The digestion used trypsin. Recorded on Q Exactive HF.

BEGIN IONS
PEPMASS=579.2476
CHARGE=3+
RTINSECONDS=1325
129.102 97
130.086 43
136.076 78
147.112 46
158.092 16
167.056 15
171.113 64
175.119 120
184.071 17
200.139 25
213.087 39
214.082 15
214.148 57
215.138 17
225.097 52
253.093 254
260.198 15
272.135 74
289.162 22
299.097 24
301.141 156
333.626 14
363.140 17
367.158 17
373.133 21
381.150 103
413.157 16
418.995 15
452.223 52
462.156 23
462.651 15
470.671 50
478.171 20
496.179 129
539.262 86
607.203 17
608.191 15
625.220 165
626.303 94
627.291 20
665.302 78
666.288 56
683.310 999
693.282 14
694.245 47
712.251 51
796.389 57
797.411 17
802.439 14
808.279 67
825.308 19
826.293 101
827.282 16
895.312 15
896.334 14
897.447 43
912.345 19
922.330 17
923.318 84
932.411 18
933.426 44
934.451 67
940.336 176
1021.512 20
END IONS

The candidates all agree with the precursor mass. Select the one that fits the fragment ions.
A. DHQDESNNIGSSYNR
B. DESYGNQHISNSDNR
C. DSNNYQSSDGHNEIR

The answer is A, DHQDESNNIGSSYNR. Match counts for b and y ions: 14 for A, 2 for B and 2 for C.

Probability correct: 99%
Fragment annotation:
136.08 → imm. Y
158.09 → y1-17
171.11 → int IG
175.12 → y1
225.10 → a2
253.09 → b2
272.14 → y2-17
289.16 → y2
363.14 → b3-18
373.13 → int QDE
381.15 → b3
452.22 → y3
462.16 → b8-17^2
470.67 → b8^2
478.17 → b4-18
496.18 → b4
539.26 → y4
607.20 → b5-18
608.19 → b5-17
625.22 → b5
665.30 → y6-18
666.29 → y6-17
683.31 → y6
694.25 → b6-18
712.25 → b6
796.39 → y7
808.28 → b7-18
826.29 → b7
912.35 → a8
922.33 → b8-18
923.32 → b8-17
940.34 → b8